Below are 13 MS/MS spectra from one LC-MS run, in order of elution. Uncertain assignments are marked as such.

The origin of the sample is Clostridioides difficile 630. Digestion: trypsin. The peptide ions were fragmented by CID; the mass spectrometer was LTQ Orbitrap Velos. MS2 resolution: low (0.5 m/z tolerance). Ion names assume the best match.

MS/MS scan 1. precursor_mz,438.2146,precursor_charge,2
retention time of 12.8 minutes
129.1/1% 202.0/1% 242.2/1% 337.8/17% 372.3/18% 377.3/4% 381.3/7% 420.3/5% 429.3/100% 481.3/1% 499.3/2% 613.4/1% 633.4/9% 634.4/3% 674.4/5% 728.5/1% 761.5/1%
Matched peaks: 377.3 -> y3, 674.4 -> y6, 337.8 -> y6^2+, 381.3 -> y7^2+, 499.3 -> b6, 481.3 -> b6-H2O, 372.3 -> a5 or y7-H2O^2+, 429.3 -> precursor-H2O^2+
Hits: {"GGSPTVSDR": "good, 90%"}
Theoretical neutral mass: 874.4145 Da; Backbone bonds with an ion: 3 of 8; Precursor neutral mass: 874.415 Da

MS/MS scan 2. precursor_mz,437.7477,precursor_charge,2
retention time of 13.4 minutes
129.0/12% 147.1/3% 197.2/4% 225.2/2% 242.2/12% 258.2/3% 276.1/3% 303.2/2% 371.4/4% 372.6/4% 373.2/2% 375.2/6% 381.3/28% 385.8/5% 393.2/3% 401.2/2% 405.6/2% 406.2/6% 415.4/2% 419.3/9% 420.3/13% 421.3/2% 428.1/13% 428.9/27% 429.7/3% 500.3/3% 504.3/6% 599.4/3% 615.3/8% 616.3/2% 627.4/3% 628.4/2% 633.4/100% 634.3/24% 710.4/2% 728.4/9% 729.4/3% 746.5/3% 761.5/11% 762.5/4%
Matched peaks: 147.1 -> y1, 276.1 -> y2, 375.2 -> y3, 504.3 -> y4, 633.4 -> y5, 761.5 -> y6, 381.3 -> y6^2+, 242.2 -> b2, 371.4 -> b3, 500.3 -> b4, 599.4 -> b5, 728.4 -> b6, 129.0 -> y1-H2O, 258.2 -> y2-H2O, 615.3 -> y5-H2O, 225.2 -> b2-NH3, 710.4 -> b6-H2O, 428.9 -> precursor-H2O^2+, 634.3 -> y5 isotope, 729.4 -> b6 isotope, 762.5 -> y6 isotope
Hits: {"LKEEVEK": "firm, 99%"}
Theoretical neutral mass: 873.4807 Da; Backbone bonds with an ion: 6 of 6; Precursor neutral mass: 873.481 Da

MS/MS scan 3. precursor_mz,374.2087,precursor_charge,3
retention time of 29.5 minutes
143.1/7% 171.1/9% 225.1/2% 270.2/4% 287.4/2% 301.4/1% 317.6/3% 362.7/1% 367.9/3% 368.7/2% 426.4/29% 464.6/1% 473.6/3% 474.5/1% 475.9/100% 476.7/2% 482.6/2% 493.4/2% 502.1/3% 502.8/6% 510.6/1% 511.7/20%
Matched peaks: 502.1 -> y4, 426.4 -> y7^2+, 475.9 -> y8^2+, 317.6 -> y8^3+, 171.1 -> b2, 270.2 -> b3, 143.1 -> a2
Hits: {"GLVYDAAQKR": "firm, 99%"}
Theoretical neutral mass: 1119.6037 Da; Backbone bonds with an ion: 3 of 9; Precursor neutral mass: 1119.604 Da

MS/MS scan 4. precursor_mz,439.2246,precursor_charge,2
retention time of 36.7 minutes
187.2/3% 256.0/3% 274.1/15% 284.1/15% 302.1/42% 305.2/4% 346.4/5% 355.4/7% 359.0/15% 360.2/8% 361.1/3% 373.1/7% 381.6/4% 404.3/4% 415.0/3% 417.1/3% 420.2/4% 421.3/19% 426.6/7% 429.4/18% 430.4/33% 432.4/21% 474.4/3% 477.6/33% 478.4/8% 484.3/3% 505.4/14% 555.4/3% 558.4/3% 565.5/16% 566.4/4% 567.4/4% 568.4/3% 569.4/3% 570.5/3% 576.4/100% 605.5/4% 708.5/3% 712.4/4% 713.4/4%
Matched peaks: 305.2 -> y3, 404.3 -> y4, 505.4 -> y5, 576.4 -> y6, 302.1 -> b2, 373.1 -> b3, 558.4 -> y6-H2O, 284.1 -> b2-H2O, 713.4 -> b7-H2O, 274.1 -> a2, 430.4 -> precursor-H2O^2+
Hits: {"DWATVGTK": "firm, 99%"}
Theoretical neutral mass: 876.4341 Da; Backbone bonds with an ion: 4 of 7; Precursor neutral mass: 876.435 Da

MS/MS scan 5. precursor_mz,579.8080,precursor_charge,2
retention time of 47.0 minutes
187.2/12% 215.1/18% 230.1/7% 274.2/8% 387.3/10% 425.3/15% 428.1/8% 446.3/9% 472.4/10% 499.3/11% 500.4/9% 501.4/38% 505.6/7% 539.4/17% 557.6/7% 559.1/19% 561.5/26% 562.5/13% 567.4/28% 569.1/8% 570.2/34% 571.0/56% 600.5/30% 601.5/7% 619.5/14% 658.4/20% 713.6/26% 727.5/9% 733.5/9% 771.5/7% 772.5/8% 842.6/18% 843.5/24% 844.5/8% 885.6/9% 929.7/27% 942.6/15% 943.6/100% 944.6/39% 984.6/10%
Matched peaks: 274.2 -> y2, 387.3 -> y3, 501.4 -> y4, 600.5 -> y5, 713.6 -> y6, 842.6 -> y7, 929.7 -> y8, 230.1 -> b2, 446.3 -> b4, 658.4 -> b6, 772.5 -> b7, 885.6 -> b8, 984.6 -> b9, 571.0 -> precursor-H2O^2+, 601.5 -> y5 isotope
Hits: {"NDSELVNIVR": "firm, 99%"}
Theoretical neutral mass: 1157.6041 Da; Backbone bonds with an ion: 8 of 9; Precursor neutral mass: 1157.601 Da

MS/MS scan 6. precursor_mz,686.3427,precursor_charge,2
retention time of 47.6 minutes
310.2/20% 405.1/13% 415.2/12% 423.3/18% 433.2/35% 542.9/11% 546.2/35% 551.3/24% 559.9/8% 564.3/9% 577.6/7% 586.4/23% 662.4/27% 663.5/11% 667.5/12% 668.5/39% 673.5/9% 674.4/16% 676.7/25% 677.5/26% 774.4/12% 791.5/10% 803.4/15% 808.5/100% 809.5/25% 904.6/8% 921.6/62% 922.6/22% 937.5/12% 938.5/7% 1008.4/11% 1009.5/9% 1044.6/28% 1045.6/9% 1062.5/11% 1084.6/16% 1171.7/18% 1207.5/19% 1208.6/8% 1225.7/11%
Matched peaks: 310.2 -> y2, 423.3 -> y3, 551.3 -> y4, 808.5 -> y6, 921.6 -> y7, 1084.6 -> y8, 542.9 -> y8^2+, 1171.7 -> y9, 586.4 -> y9^2+, 564.3 -> b5, 1062.5 -> b9, 1225.7 -> b10, 662.4 -> y5-H2O, 791.5 -> y6-NH3, 577.6 -> y9-H2O^2+, 433.2 -> b4-H2O, 546.2 -> b5-H2O, 674.4 -> b6-H2O, 803.4 -> b7-H2O, 1044.6 -> b9-H2O, 1207.5 -> b10-H2O, 677.5 -> precursor-H2O^2+, 663.5 -> y5-H2O isotope, 809.5 -> y6 isotope, 922.6 -> y7 isotope
Hits: {"EASYLQEQLYK": "firm, 99%"}
Theoretical neutral mass: 1370.6718 Da; Backbone bonds with an ion: 8 of 10; Precursor neutral mass: 1370.671 Da

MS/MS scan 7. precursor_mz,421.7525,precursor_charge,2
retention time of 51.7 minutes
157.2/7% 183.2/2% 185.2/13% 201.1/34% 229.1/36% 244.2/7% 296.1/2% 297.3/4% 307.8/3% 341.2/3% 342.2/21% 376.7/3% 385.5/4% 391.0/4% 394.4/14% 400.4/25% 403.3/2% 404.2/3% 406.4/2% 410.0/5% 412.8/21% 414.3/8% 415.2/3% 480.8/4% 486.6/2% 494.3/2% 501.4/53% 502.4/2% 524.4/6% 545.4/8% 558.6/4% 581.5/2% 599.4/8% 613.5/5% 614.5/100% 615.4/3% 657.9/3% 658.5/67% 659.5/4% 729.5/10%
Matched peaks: 244.2 -> y2, 414.3 -> y4, 501.4 -> y5, 614.5 -> y6, 307.8 -> y6^2+, 229.1 -> b2, 342.2 -> b3, 599.4 -> b6, 201.1 -> a2, 412.8 -> precursor-H2O^2+, 502.4 -> y5 isotope, 615.4 -> y6 isotope
Hits: {"DLISGLPK": "firm, 99%"}
Theoretical neutral mass: 841.4909 Da; Backbone bonds with an ion: 4 of 7; Precursor neutral mass: 841.490 Da

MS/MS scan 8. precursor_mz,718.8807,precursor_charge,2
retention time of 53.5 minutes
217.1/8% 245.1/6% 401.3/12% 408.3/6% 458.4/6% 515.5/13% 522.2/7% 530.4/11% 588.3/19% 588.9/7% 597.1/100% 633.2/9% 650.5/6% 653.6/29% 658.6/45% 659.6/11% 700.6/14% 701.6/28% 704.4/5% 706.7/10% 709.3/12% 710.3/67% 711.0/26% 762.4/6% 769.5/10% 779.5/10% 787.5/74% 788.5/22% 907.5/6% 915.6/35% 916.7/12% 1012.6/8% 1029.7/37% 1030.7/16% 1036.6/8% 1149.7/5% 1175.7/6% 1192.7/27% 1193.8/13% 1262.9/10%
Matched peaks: 401.3 -> y3, 530.4 -> y4, 658.6 -> y5, 787.5 -> y6, 915.6 -> y7, 458.4 -> y7^2+, 1029.7 -> y8, 515.5 -> y8^2+, 1192.7 -> y9, 597.1 -> y9^2+, 653.6 -> y10^2+, 245.1 -> b2, 408.3 -> b3, 522.2 -> b4, 650.5 -> b5, 779.5 -> b6, 907.5 -> b7, 1036.6 -> b8, 1149.7 -> b9, 1262.9 -> b10, 769.5 -> y6-H2O, 1012.6 -> y8-NH3, 1175.7 -> y9-NH3, 762.4 -> b6-NH3, 217.1 -> a2, 710.3 -> precursor-H2O^2+, 659.6 -> y5 isotope, 788.5 -> y6 isotope, 916.7 -> y7 isotope, 1030.7 -> y8 isotope, 1193.8 -> y9 isotope
Hits: {"MLYNKEQELLR": "firm, 99%"}
Theoretical neutral mass: 1435.7493 Da; Backbone bonds with an ion: 10 of 10; Precursor neutral mass: 1435.747 Da

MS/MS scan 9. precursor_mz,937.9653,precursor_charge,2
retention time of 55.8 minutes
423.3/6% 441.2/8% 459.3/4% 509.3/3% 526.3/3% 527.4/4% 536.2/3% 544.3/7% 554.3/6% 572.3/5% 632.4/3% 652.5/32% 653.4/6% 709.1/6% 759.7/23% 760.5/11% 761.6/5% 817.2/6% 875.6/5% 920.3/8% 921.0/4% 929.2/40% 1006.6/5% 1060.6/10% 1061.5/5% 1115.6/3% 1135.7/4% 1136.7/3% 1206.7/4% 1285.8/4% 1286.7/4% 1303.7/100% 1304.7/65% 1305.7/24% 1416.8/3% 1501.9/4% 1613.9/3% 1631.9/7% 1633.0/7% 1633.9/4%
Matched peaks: 632.4 -> y6, 760.5 -> y7, 875.6 -> y8, 1006.6 -> y9, 1135.7 -> y10, 1206.7 -> y11, 1303.7 -> y12, 652.5 -> y12^2+, 1416.8 -> y13, 709.1 -> y13^2+, 759.7 -> y14^2+, 817.2 -> y15^2+, 459.3 -> b4, 572.3 -> b5, 1115.6 -> b10, 1631.9 -> b15, 1285.8 -> y12-H2O, 441.2 -> b4-H2O, 554.3 -> b5-H2O, 1613.9 -> b15-H2O, 544.3 -> a5, 929.2 -> precursor-H2O^2+, 761.6 -> y7 isotope, 1136.7 -> y10 isotope, 1304.7 -> y12 isotope
Hits: {"ELDTLPAEMDKTGVMPK": "firm, 99%"}
Theoretical neutral mass: 1873.9165 Da; Backbone bonds with an ion: 11 of 16; Precursor neutral mass: 1873.916 Da

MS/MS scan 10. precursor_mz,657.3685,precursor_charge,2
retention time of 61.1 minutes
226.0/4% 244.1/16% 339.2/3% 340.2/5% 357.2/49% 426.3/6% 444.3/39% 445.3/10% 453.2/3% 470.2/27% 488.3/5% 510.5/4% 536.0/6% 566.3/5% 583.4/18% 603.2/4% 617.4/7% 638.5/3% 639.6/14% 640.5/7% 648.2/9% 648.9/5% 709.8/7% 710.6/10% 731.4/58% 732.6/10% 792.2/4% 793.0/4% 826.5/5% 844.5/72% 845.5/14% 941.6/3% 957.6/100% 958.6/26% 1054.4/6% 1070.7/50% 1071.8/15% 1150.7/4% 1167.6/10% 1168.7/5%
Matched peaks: 488.3 -> y4, 617.4 -> y5, 731.4 -> y6, 844.5 -> y7, 957.6 -> y8, 1070.7 -> y9, 536.0 -> y9^2+, 244.1 -> b2, 357.2 -> b3, 470.2 -> b4, 583.4 -> b5, 941.6 -> b8, 1054.4 -> b9, 1167.6 -> b10, 226.0 -> b2-H2O, 339.2 -> b3-H2O, 340.2 -> b3-NH3, 453.2 -> b4-NH3, 566.3 -> b5-NH3, 1150.7 -> b10-NH3, 648.2 -> precursor-H2O^2+, 732.6 -> y6 isotope, 845.5 -> y7 isotope, 958.6 -> y8 isotope, 1071.8 -> y9 isotope, 1168.7 -> b10 isotope
Hits: {"NEILINEDLLK": "firm, 99%"}
Theoretical neutral mass: 1312.7238 Da; Backbone bonds with an ion: 9 of 10; Precursor neutral mass: 1312.722 Da

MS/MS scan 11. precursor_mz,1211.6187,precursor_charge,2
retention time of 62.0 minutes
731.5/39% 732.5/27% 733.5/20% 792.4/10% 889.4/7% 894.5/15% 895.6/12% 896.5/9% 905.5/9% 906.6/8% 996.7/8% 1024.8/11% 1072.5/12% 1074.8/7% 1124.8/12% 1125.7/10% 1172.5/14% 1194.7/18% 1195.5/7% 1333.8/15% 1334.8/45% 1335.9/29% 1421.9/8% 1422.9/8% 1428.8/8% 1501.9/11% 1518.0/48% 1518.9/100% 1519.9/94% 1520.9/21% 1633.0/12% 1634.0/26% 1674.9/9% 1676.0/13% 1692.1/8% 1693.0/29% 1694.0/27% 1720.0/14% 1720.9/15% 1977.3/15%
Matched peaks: 731.5 -> y7, 894.5 -> y8, 1333.8 -> y12, 1518.0 -> y14, 905.5 -> b8, 1692.1 -> b15, 1072.5 -> b10-NH3, 1674.9 -> b15-NH3
Hits: {"YIVAEQSNPSPIQTYPSVMGLK": "tentative, 60%", "another sequence or form": "tentative, 40%"}
Precursor neutral mass: 2421.223 Da

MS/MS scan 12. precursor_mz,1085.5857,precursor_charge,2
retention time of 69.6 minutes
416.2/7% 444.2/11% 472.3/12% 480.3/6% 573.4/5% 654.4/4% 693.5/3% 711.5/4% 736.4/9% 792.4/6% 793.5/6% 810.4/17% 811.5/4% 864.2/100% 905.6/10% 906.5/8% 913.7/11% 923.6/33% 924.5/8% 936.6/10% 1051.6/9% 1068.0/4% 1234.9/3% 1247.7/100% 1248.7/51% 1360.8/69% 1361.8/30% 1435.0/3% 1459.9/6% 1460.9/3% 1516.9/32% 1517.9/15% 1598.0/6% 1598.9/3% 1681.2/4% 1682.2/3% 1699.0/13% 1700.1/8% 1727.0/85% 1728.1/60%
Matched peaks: 472.3 -> y4, 573.4 -> y5, 736.4 -> y6, 936.6 -> y8, 1051.6 -> y9, 1247.7 -> y11, 1360.8 -> y12, 1459.9 -> y13, 1516.9 -> y14, 1727.0 -> y16, 864.2 -> y16^2+, 913.7 -> y17^2+, 444.2 -> b4, 654.4 -> b6, 711.5 -> b7, 810.4 -> b8, 923.6 -> b9, 1234.9 -> b12, 1435.0 -> b14, 1598.0 -> b15, 1699.0 -> b16, 693.5 -> b7-H2O, 792.4 -> b8-H2O, 905.6 -> b9-H2O, 416.2 -> a4, 811.5 -> b8 isotope, 924.5 -> b9 isotope, 1248.7 -> y11 isotope, 1361.8 -> y12 isotope, 1460.9 -> y13 isotope, 1517.9 -> y14 isotope, 1598.9 -> b15 isotope, 1700.1 -> b16 isotope, 1728.1 -> y16 isotope
Hits: {"TENVPIGVLPVDSIYTPVEK": "firm, 99%"}
Theoretical neutral mass: 2169.1569 Da; Backbone bonds with an ion: 11 of 19; Precursor neutral mass: 2169.157 Da

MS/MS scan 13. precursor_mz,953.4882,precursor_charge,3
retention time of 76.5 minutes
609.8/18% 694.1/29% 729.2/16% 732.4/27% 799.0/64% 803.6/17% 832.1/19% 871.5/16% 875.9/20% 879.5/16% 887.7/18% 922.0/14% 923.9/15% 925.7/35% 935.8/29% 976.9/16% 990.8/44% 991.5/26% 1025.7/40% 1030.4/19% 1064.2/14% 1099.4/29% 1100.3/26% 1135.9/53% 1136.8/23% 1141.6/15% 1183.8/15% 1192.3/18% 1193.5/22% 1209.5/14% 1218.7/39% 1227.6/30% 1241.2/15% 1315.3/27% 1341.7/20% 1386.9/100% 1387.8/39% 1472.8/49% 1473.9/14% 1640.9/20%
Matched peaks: 732.4 -> y6, 879.5 -> y7, 1218.7 -> y10, 609.8 -> y10^2+, 1386.9 -> y12, 694.1 -> y12^2+, 925.7 -> y17^2+, 1025.7 -> y19^2+, 1227.6 -> b11, 1341.7 -> b13, 1472.8 -> b14, 1640.9 -> b16, 990.8 -> b19^2+, 1064.2 -> b20^2+, 1387.8 -> y12 isotope, 1473.9 -> b14 isotope
Hits: {"LTQQPQIISFAGGMPAPELFPVEEMK": "good, 90%"}
Theoretical neutral mass: 2857.4394 Da; Backbone bonds with an ion: 8 of 25; Precursor neutral mass: 2857.443 Da